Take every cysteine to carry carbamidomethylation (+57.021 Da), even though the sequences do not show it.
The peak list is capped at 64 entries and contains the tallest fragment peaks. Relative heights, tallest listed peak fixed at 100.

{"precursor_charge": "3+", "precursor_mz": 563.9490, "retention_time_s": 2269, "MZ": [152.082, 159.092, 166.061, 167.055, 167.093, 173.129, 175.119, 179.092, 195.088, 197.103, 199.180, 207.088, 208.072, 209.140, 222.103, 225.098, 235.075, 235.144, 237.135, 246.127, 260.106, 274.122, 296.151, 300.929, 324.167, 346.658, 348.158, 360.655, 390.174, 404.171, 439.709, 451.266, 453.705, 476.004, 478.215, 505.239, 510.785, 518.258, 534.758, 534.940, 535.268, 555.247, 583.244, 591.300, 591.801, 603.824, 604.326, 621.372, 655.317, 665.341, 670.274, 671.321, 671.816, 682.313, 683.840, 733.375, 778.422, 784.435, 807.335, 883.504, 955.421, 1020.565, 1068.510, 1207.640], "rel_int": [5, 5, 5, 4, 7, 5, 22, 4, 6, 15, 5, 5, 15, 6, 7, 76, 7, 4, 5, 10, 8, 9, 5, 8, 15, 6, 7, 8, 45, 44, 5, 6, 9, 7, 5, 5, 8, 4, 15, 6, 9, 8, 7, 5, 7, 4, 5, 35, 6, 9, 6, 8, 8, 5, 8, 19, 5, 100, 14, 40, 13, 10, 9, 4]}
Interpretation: SHVCWHVYGLLYR [very strong, 99%]
Mods: only the fixed ones | Precursor mass error: +0.4 ppm | Cleavages seen: 10 of 12 | Neutral mass: 1688.825 Da | Residues whose order the peaks leave open: G9-L10, L11-Y12
Identified fragments:
y1+: 175.119
y3+: 451.266
y5+: 621.372
y6+: 784.435
y7+: 883.504
y8+: 1020.565
y8++: 510.785
y9++: 603.824
y10++: 683.840
y11++: 733.375
y12+++: 534.940
b2+: 225.098
b3+: 324.167
b5+: 670.274
b6+: 807.335
b6++: 404.171
b7++: 453.705
b2-H2O+: 207.088
a2+: 197.103
internal HV-CO: 209.140
internal HV: 237.135
internal VC: 260.106
internal HVCW: 583.244
W immonium: 159.092
y9++ isotope: 604.326

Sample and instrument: Mycelia grown in YEPD, lysed in urea buffer, TCA/acetone precipitated, trypsin digested, high-pH reverse-phase fractionated, anti-lactyllysine immunoaffinity enriched; nanoLC C18 reversed-phase, Q Exactive Orbitrap data-dependent MS/MS. Digested with trypsin. Recorded with HCD fragmentation (instrument: Q Exactive HF).